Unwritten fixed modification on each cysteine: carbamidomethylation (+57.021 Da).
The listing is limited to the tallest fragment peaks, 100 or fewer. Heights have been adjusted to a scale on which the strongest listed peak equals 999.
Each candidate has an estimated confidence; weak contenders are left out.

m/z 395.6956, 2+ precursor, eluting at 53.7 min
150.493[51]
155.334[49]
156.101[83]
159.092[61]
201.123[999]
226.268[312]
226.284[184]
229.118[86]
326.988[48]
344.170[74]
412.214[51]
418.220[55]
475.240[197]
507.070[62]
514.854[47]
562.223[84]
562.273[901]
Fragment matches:
* 159.092 = Imm-W
* 201.123 = a_2
* 229.118 = b_2
* 344.170 = y_2-NH3
* 418.220 = y_3
* 475.240 = y_4
* 562.273 = y_5
Plausible peptides:
- DLSGGWR, probability 95%
Elemental formula: C34H51N11O11
Theoretical neutral mass: 789.3770 Da
Bonds covered: 3 of 6
From protein: ABC transporter domain-containing protein (CHLRE_11g467781v5, A0A2K3D802)
Taxon: Chlamydomonas reinhardtii
Neutral mass: 789.377 Da

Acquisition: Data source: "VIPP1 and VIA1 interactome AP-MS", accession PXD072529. The study covers Synechocystis sp. PCC 6803 and Chlamydomonas reinhardtii. Sample details: extract: co-immunoprecipitation eluate, in-gel trypsin digest. The peptides result from digestion with trypsin. Precursor fragmentation: HCD.